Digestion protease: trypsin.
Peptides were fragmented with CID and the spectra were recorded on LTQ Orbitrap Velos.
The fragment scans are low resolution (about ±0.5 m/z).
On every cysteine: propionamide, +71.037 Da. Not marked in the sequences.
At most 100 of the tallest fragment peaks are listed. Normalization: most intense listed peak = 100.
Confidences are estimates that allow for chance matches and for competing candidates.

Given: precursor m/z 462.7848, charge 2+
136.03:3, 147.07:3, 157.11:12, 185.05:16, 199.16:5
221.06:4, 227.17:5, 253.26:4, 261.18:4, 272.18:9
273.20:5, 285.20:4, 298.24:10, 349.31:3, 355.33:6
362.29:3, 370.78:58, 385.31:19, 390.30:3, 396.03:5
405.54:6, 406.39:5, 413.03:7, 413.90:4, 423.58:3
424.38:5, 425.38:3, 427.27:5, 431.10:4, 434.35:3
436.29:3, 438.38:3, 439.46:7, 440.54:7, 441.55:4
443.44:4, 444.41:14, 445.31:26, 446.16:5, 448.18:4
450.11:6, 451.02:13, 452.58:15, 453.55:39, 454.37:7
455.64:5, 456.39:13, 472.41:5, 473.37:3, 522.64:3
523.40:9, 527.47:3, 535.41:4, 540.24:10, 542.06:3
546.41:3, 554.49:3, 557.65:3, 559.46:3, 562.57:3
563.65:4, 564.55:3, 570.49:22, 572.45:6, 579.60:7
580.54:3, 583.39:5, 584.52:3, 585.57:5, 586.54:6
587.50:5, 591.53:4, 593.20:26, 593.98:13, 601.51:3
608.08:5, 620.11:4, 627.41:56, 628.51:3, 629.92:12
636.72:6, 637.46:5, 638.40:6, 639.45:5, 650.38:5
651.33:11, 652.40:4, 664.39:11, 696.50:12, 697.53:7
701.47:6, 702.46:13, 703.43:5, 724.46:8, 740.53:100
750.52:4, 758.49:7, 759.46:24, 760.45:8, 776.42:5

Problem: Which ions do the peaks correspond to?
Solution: 157.11 y1-18 or a2, 185.05 b2, 298.24 b3, 355.33 b4, 370.78 y7(2+), 385.31 y3, 453.55 precursor-18(2+), 456.39 y4, 523.40 b6-17, 540.24 b6, 570.49 y5, 627.41 y6, 628.51 y6 isotope, 637.46 b7, 740.53 y7, 750.52 b8

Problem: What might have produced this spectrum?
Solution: AILGNAPIR [near certain]

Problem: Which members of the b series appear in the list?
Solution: b2, b3, b4, b6, b7 and b8.